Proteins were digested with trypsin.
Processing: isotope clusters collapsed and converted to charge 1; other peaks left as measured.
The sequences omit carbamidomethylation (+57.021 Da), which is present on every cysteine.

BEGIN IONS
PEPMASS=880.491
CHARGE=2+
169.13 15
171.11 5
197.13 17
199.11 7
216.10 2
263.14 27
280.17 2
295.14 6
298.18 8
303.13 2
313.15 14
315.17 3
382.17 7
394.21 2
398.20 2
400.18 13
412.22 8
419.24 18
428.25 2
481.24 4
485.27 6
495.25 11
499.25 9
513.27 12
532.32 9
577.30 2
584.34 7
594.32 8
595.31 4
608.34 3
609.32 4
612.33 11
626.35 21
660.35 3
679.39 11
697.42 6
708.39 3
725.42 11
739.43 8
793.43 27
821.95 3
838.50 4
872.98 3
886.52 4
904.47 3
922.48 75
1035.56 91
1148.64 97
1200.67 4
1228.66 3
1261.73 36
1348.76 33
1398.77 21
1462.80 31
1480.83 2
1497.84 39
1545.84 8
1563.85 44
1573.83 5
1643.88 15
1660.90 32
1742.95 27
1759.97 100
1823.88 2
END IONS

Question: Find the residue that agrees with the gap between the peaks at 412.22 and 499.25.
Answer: For a gap of 87.03, the match is serine (S), with residue mass 87.03.

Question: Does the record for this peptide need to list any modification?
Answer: None to report.

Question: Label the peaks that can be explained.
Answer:
- y2, 263.14
- y3, 419.24
- y4, 532.32
- y5, 679.39
- y6, 793.43
- y7, 922.48
- y8, 1035.56
- y9, 1148.64
- y10, 1261.73
- y11, 1348.76
- y12, 1462.80
- y13, 1563.85
- y14, 1660.90
- b2, 197.13
- b3, 298.18
- b4, 412.22
- b5, 499.25
- b6, 612.33
- b7, 725.42
- b8, 838.50
- b11, 1228.66
- b13, 1497.84
- y7-H2O, 904.47
- y13-H2O, 1545.84
- y14-NH3, 1643.88
- y14-H2O++, 821.95
- b3-H2O, 280.17
- b4-H2O, 394.21
- b5-H2O, 481.24
- b6-H2O, 594.32
- b6-NH3, 595.31
- b7-NH3, 708.39
- b13-NH3, 1480.83
- a2, 169.13
- a6, 584.34
- a7, 697.42
- a11, 1200.67
- parent, 1759.97
- int. PT-CO, 171.11
- int. PT, 199.11
- int. TN, 216.10
- int. PTN-H2O, 295.14
- int. TNS, 303.13
- int. PTN, 313.15
- int. NSL, 315.17
- int. PTNS, 400.18
- int. NSLL, 428.25
- int. PTNSL, 513.27
- int. PTNSLL, 626.35

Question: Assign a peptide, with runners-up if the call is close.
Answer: VPTNSLLIENFLRPF
Estimated probability: 99%
Next best: n/a